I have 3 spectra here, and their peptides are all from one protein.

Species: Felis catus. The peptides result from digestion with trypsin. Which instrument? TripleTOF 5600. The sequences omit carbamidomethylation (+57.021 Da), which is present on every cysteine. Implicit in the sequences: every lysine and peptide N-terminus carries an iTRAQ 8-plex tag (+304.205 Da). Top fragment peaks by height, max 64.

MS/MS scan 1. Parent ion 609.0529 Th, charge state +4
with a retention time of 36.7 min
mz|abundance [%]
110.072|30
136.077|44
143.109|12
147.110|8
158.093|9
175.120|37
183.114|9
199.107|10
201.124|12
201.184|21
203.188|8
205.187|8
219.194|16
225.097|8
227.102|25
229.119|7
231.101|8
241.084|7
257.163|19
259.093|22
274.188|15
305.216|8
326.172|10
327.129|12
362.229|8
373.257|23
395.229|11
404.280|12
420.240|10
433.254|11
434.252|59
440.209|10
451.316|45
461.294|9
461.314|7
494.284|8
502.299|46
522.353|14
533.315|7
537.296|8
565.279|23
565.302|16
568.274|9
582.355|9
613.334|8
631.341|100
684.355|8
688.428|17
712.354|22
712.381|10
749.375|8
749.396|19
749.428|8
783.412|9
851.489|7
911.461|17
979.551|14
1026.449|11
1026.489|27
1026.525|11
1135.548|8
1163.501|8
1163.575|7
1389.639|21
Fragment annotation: 175.120 y1 +R, 274.188 y2 +V, 373.257 y3 +V, 502.299 y4 +E, 631.341 y5 +E, 434.252 b1 +E, 565.302 b2 +M, 712.354 b3 +F, 783.412 b4 +A, 911.461 b5 +Q, 1026.489 b6 +D, 1389.639 b9 +HPE, 158.093 y1-NH3, 257.163 y2-NH3, 613.334 y5-H2O, 537.296 a2, 183.114 internal SL-H2O, 199.107 internal PE-CO, 201.124 internal SL, 227.102 internal PE, 229.119 internal EV, 241.084 internal EE-H2O, 259.093 internal EE, 326.172 internal PEV, 110.072 imm H
ID: EMFAQDHPEVNSLEEVVR
Assignment confidence: confident, 99%

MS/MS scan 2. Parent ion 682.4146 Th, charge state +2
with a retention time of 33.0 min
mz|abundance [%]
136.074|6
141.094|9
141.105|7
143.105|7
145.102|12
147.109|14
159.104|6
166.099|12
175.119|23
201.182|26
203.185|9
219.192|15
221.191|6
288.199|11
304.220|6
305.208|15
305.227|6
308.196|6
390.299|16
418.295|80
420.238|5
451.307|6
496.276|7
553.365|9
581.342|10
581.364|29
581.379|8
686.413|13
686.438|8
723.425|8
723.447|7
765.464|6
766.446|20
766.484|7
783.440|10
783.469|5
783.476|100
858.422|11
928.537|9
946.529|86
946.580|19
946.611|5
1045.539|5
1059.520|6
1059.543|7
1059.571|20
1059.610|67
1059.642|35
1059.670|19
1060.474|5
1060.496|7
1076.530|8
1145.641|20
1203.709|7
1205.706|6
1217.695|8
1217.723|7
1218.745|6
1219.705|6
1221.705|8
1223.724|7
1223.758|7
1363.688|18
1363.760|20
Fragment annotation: 175.119 y1 +R, 288.199 y2 +I, 686.413 y6, 783.476 y7 +P, 946.529 y8 +Y, 418.295 b1 +L, 581.364 b2 +Y, 765.464 y7-H2O, 766.446 y7-NH3, 928.537 y8-H2O, 390.299 a1, 553.365 a2, 308.196 internal PPL, 496.276 internal PPLST, 136.074 imm Y
ID: LYPPLSTIR
Assignment confidence: confident, 99%

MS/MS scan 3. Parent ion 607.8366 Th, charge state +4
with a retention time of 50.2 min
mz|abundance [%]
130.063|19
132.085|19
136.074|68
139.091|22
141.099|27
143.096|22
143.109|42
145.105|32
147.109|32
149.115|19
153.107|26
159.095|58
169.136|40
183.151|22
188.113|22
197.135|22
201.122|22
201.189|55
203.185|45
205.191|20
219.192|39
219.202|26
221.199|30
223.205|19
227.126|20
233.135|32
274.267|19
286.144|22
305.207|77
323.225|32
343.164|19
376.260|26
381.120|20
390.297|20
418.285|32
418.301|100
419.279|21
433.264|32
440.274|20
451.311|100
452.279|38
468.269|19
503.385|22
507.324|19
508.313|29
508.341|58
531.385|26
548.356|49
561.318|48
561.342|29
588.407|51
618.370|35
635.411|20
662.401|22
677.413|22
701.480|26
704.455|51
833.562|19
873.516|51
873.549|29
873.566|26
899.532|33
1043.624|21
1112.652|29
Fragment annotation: 451.311 y1 +K, 508.341 y2 +G, 704.455 y4 +PV, 418.301 b1 +I, 531.385 b2 +L, 588.407 b3 +G, 701.480 b4 +L, 873.549 b6 +GD, 1043.624 b8 +LG, 390.297 a1, 503.385 a2, 343.164 internal GLGD, 136.074 imm Y
ID: ILGLGDLGCYGMGIPVGK
Assignment confidence: confident, 99%

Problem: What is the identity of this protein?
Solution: Malic enzyme (ME3, A0ABI7YKI8).

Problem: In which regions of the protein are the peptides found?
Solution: ILGLGDLGCYGMGIPVGK (289-306), EMFAQDHPEVNSLEEVVR (485-502), LYPPLSTIR (632-640).

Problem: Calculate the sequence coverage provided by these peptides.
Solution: Coverage: 45 of 702 residues, 6%.